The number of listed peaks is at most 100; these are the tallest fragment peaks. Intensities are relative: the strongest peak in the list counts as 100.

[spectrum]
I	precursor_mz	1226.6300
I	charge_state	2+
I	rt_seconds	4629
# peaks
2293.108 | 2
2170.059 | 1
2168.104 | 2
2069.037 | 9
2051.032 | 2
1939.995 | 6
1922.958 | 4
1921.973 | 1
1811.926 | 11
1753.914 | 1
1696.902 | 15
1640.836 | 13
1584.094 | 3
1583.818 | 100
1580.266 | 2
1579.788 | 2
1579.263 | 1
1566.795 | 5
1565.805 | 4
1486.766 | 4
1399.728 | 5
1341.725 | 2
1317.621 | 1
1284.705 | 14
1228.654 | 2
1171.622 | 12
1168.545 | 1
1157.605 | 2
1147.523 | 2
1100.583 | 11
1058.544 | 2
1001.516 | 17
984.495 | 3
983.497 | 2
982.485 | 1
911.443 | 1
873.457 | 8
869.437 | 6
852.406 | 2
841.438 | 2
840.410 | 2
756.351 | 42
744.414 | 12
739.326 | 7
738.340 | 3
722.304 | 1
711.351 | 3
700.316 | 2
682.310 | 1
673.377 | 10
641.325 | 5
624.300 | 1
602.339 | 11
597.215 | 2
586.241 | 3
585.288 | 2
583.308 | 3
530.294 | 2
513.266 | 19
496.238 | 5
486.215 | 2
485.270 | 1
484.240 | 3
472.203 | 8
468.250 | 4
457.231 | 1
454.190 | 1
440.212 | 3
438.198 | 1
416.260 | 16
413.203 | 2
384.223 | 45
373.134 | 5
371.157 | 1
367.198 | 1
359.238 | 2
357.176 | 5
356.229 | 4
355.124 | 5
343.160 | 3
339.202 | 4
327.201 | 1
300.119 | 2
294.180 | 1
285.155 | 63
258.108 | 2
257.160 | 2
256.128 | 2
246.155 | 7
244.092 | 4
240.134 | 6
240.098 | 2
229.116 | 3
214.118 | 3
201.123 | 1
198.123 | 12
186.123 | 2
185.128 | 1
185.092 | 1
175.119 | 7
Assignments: 175.119 [y1], 185.092 [internal-PS], 185.128 [internal-LA], 186.123 [internal-NV-CO], 201.123 [internal-VE-CO], 214.118 [internal-NV], 229.116 [internal-VE], 240.098 [internal-EQ-H2O], 244.092 [internal-QD], 246.155 [y2], 257.160 [a2], 258.108 [internal-EQ], 285.155 [b2], 300.119 [internal-PSD], 343.160 [internal-NVE], 355.124 [internal-EQD-H2O], 356.229 [a3], 357.176 [internal-VEQ], 359.238 [y3], 367.198 [b3-NH3], 373.134 [internal-EQD], 384.223 [b3], 413.203 [internal-DLPS], 416.260 [y4], 472.203 [internal-VEQD], 484.240 [internal-PSDLA], 485.270 [a4], 486.215 [internal-EQDL], 496.238 [b4-NH3], 513.266 [b4], 583.308 [internal-PSDLAV], 602.339 [y5], 624.300 [b5-NH3], 641.325 [b5], 673.377 [y6], 738.340 [b6-H2O], 739.326 [b6-NH3], 744.414 [y7], 756.351 [b6], 841.438 [a7], 852.406 [b7-NH3], 869.437 [b7], 873.457 [y8], 983.497 [y9-H2O], 984.495 [y9-NH3], 1001.516 [y9], 1100.583 [y10], 1168.545 [b10], 1171.622 [y11], 1284.705 [y12], 1399.728 [y13], 1486.766 [y14], 1565.805 [y15-H2O], 1566.795 [y15-NH3], 1579.788 [b14], 1583.818 [y15], 1696.902 [y16], 1811.926 [y17], 1921.973 [y18-H2O], 1922.958 [y18-NH3], 1939.995 [y18], 2051.032 [y19-H2O], 2069.037 [y19], 2168.104 [y20]
Match: [+57.0215]-INVEQDLPSDLAVQEAAWGLAR
Certainty: 0.60

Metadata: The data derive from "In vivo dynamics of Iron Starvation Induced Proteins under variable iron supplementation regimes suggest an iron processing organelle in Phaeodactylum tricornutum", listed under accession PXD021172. Sampled organism(s): Phaeodactylum tricornutum. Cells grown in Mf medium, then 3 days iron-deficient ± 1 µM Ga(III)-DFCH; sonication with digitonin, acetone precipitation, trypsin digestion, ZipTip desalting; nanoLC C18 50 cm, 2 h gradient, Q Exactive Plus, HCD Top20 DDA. Proteins were proteolysed with trypsin. Spectra from Q Exactive Plus.